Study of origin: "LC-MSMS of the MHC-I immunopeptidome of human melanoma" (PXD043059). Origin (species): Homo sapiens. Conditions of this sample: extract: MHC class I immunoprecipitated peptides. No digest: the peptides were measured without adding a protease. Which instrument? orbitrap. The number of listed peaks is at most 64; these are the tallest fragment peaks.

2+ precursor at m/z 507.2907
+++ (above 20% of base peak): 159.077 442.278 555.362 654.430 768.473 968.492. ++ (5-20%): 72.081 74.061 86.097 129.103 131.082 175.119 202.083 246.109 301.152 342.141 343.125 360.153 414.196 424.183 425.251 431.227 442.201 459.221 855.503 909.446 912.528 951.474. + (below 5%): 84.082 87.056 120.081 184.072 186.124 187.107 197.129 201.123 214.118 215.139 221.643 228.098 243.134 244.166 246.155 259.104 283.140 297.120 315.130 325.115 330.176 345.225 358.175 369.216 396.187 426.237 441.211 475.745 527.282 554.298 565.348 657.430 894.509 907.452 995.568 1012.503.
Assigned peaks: 72.08 = imm V | 74.06 = a(1) | 86.10 = imm L/I | 87.06 = imm N | 131.08 = a(2) | 159.08 = b(2) | 175.12 = y(1) | 184.07 = int. SN-H2O | 186.12 = int. NV-CO | 197.13 = int. PV | 202.08 = int. SN | 214.12 = int. NV | 228.10 = b(3)-H2O | 246.11 = b(3) | 246.16 = y(2) | 259.10 = int. GSN | 283.14 = int. SNV-H2O | 301.15 = int. SNV | 342.14 = b(4)-H2O | 343.13 = b(4)-NH3 | 345.23 = y(3) | 358.18 = int. GSNV | 360.15 = b(4) | 425.25 = y(4)-NH3 | 431.23 = a(5) | 441.21 = b(5)-H2O | 442.28 = y(4) | 459.22 = b(5) | 554.30 = b(6)-H2O | 555.36 = y(5) | 654.43 = y(6) | 768.47 = y(7) | 855.50 = y(8) | 894.51 = y(9)-H2O | 912.53 = y(9)
Peptide call: TGSNVLPVAR [secure]
Chemical formula: C43H76N14O14; Mass error: +0.3 ppm; Matched intensity: 78%; Cleavages seen: 9 of 9; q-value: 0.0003; Taxon: Homo sapiens; Observed mass: 1012.567 Da; Order not shown by the fragments: none